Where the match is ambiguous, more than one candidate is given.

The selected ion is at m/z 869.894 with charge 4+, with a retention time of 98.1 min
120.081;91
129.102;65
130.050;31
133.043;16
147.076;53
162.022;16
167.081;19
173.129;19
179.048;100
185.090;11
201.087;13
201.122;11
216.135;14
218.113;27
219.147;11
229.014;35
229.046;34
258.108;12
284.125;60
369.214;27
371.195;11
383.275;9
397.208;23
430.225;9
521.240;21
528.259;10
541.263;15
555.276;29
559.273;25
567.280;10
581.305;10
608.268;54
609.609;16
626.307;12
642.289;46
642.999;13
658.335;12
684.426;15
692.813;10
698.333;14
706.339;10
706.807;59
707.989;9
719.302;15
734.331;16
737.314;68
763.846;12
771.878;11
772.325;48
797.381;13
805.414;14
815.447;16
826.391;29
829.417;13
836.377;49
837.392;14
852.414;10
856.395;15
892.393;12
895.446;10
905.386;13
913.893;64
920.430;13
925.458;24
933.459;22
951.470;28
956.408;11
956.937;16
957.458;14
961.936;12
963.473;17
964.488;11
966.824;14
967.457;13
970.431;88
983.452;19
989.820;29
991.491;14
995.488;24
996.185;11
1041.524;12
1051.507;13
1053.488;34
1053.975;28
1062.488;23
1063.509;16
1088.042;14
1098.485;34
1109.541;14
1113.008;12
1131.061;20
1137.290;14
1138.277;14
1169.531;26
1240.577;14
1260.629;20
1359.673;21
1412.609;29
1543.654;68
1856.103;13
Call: KSHC(cam)IAEVENDEMPADLPSLAADFVESKDVC(cam) (99%)
Elemental formula: C146H230N38O54S3 | Monoisotopic mass: 3475.5582 Da | Backbone bonds with an ion: 18 of 30 | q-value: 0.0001 | Precursor neutral mass: 3475.547 Da | Residues whose order the peaks leave open: K1-S2, H3-I5, A6-E7, E9-D11, P14-D16, P18-S19, L20-A21, K28-V30
Ion assignments:
- y1, 179.048
- y4, 521.240
- y5, 608.268
- y6, 737.314
- y7, 836.377
- y8, 983.452
- y9, 1098.485
- y10, 1169.531
- y18^2, 967.457
- b2, 216.135
- b5, 626.307
- b7, 826.391
- b8, 925.458
- b11^2, 642.289
- b12, 1412.609
- b12^2, 706.807
- b13, 1543.654
- b13^2, 772.325
- b16^2, 913.893
- b17^2, 970.431
- b19^2, 1062.488
- y6-H2O, 719.302
- b16-NH3^2, 905.386
- b17-NH3^2, 961.936
- b19-NH3^2, 1053.975
- int PS-H2O, 167.081
- int SL-CO, 173.129
- int PS, 185.090
- int AE, 201.087
- int SL, 201.122
- int AAD, 258.108
- int PAD, 284.125
- int PSLA, 369.214
- int LAAD, 371.195
- int PADL, 397.208
- int PSLAAD, 555.276
- immonium F, 120.081
- immonium C(cam), 133.043

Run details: Derived from Homo sapiens. Digestion protease: Lys-N. Measured on Orbitrap Eclipse (HCD).